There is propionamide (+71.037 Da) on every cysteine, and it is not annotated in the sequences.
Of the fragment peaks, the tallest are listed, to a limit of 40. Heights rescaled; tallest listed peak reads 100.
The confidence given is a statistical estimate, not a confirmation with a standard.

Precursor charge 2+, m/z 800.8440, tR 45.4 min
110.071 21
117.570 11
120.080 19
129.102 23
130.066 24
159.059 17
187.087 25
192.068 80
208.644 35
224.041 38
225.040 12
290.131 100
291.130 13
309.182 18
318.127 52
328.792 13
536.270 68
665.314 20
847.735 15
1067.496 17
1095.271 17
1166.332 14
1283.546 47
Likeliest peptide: MWSESSLDEPYEK 90%
Modifications: none
Elemental formula: C70H101N15O26S
Share of listed intensity explained: 40%
Bonds covered: 4 of 12
Species: Mus musculus
Order not shown by the fragments: M1-W2, S3-E4, S5-D8, P10-K13
Fragment assignments:
y1-H2O: 129.10
a2: 290.13
b2: 318.13
y4: 536.27
y5: 665.31
y9: 1067.50

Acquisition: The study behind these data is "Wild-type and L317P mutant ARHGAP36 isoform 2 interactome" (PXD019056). The sample analysed here came from Mus musculus. The protein sample was treated with trypsin for digestion.